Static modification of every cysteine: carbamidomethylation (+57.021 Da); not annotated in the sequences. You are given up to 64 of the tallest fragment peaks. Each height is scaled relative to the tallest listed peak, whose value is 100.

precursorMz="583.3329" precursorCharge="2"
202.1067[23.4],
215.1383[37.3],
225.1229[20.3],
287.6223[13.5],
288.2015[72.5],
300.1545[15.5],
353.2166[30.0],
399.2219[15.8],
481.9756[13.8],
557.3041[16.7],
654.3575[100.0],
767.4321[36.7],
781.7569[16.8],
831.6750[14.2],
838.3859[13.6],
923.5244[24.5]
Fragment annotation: a2 at 215.1383, b2-H2O at 225.1229, y2 at 288.2015, b3 at 300.1545, b4 at 399.2219, y5 at 557.3041, y6 at 654.3575, y7 at 767.4321, y9 at 923.5244
Candidate peptides:
1. EIGVLPPGDIR 99%
Modified residues: none
Monoisotopic mass: 1164.6503 Da
Precursor mass error: +0.8 ppm
Matched intensity: 73%
Protein: Putative gluconeogenesis factor (L3556_15505, A0ABT6F386)
Location: 177-187
Order not shown by the fragments: E1-I2, P7-D9, I10-R11

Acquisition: Organisms in this study: Synechococcus sp. and Picosynechococcus sp. PCC 7002. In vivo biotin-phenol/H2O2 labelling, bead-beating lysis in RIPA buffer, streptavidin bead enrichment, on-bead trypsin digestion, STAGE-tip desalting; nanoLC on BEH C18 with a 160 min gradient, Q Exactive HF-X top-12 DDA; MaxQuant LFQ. Experimental condition: strain: PCC 7002; material: cells; medium: A+ medium, 37 °C, continuous light; treatment: biotin-phenol 2.5 mM 30 min then H2O2 10 mM 1 min (APEX2 labelling); extract: streptavidin enrichment of biotinylated proteins, on-bead trypsin digest. The digesting enzyme was trypsin. Data acquired on Q Exactive HF-X. Charge deconvolution was applied to those fragments whose charge was readable.